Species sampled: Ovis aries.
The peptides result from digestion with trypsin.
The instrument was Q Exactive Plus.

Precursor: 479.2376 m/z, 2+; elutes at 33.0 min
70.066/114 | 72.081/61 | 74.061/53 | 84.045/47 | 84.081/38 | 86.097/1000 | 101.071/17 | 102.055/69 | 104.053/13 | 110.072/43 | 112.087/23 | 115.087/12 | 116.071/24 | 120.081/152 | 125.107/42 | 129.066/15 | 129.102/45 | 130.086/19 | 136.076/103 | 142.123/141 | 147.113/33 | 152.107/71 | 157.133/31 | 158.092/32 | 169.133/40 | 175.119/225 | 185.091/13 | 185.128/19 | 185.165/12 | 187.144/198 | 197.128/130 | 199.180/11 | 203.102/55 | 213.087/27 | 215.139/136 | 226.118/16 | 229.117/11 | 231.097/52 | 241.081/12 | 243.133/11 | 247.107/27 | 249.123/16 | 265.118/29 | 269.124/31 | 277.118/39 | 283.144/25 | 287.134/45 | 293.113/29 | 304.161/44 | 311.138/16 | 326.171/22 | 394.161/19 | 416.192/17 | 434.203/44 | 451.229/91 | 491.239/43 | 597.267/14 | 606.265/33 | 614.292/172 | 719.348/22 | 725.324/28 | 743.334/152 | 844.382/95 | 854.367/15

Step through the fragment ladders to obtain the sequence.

Precursor record: m/z 479.2376 | charge 2+ | neutral mass 956.461 Da.

y series, read from the C-terminus, beginning at water plus a proton (19.018):
y1 175.119: +156.101 = R
y2 304.161: +129.042 = E
y3 451.229: +147.068 = F
y4 614.292: +163.063 = Y
y5 743.334: +129.042 = E
y6 844.382: +101.048 = T
Last y -> MH+ (whole peptide): 113.09 = L/I

Answer: the peptide is LTEYFER, with calculated mass 956.460 Da. The masses do not tell L from I, so that choice is not read from the ladders.

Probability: 99%
Ion assignments: 175.119 (y1); 304.161 (y2); 451.229 (y3); 614.292 (y4); 743.334 (y5); 844.382 (y6); 215.139 (b2); 158.092 (y1-NH3); 287.134 (y2-NH3); 434.203 (y3-NH3); 597.267 (y4-NH3); 725.324 (y5-H2O); 197.128 (b2-H2O); 326.171 (b3-H2O); 187.144 (a2); 203.102 (internal-TE-CO); 213.087 (internal-TE-H2O); 231.097 (internal-TE); 249.123 (internal-FE-CO); 265.118 (internal-EY-CO); 277.118 (internal-FE); 283.144 (internal-YF-CO); 293.113 (internal-EY); 311.138 (internal-YF); 394.161 (internal-TEY); 74.061 (imm. T); 84.045 (imm. E-H2O); 86.097 (imm. L/I); 102.055 (imm. E); 112.087 (imm. R-NH3); 120.081 (imm. F); 136.076 (imm. Y)